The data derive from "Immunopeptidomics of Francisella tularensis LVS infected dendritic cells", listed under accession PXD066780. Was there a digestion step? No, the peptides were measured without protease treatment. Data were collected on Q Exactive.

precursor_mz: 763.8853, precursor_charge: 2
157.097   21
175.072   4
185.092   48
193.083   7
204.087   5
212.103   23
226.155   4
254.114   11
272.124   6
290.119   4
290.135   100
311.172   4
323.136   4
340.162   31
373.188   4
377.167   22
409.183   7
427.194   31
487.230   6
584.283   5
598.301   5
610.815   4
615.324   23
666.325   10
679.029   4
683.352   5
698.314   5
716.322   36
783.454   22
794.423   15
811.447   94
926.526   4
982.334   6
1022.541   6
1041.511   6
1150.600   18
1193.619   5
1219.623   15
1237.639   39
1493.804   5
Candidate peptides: {"KPFQNPVPNQSPSS": "99%"}
Formula: C67H103N19O22
Error: +2.3 ppm
Bond coverage: 7 of 13
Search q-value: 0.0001
From protein: Interleukin-4 receptor subunit alpha (Il4r, P16382)
Observed mass: 1525.756 Da
Order not fixed by the main ion series: K1-P2, F3-N5, P6-V7, P8-N9
Annotation: 193.083 = y2+, 290.135 = y3+, 377.167 = y4+, 716.322 = y7+, 226.155 = b2+, 615.324 = b5+, 811.447 = b7+, 1022.541 = b9+, 1150.600 = b10+, 1237.639 = b11+, 175.072 = y2-H2O+, 272.124 = y3-H2O+, 698.314 = y7-H2O+, 598.301 = b5-NH3+, 794.423 = b7-NH3+, 1219.623 = b11-H2O+, 783.454 = a7+, 157.097 = internal-SP-CO, 185.092 = internal-SP, 212.103 = internal-NP, 311.172 = internal-NPV, 340.162 = internal-QNP, 373.188 = internal-PFQ, 427.194 = internal-PNQS, 487.230 = internal-PFQN, 584.283 = internal-PFQNP, 683.352 = internal-PFQNPV